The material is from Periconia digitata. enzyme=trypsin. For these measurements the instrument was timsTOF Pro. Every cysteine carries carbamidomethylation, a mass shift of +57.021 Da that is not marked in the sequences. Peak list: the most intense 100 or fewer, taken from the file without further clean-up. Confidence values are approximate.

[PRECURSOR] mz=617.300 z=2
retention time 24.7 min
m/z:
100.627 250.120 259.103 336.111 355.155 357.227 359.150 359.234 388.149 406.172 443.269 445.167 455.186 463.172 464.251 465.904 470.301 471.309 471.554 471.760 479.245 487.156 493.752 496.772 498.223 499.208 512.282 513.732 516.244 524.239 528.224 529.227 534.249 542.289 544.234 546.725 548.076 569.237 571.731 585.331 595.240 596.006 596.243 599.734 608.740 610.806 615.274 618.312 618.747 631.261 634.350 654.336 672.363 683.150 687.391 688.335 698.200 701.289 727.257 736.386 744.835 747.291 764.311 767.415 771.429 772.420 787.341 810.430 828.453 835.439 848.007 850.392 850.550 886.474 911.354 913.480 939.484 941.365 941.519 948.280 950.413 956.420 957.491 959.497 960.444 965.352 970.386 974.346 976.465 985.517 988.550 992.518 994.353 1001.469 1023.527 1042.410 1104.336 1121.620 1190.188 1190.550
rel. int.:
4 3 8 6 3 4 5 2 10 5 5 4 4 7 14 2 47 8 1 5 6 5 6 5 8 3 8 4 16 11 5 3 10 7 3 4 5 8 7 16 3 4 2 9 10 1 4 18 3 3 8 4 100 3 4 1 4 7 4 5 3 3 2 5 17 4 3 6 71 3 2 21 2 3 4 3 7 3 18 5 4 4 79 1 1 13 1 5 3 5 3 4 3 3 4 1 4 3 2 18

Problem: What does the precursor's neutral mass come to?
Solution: 1232.585 Da, obtained as 2 × (m/z − 1.00728).

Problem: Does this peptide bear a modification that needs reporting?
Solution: Negative.

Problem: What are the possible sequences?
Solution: EFEGVSDPVVR
Certainty: near certain, 99%

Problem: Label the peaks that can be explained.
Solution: b2-18 (259.103); b3-18 (388.149); b4-18 (445.167); b4 (463.172); y4 (470.301); y4 isotope (471.309); y9^2 (479.245); b5-18 (544.234); y5 (585.331); b6-18 (631.261); y6 (672.363); b7 (764.311); y7 (771.429); y8-18 (810.430); y8 (828.453); y9-18 (939.484); y9 (957.491)

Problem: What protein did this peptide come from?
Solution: Magnesium transporter (PDIGIT_LOCUS1390, A0A9W4U2S4), residues 303 to 313.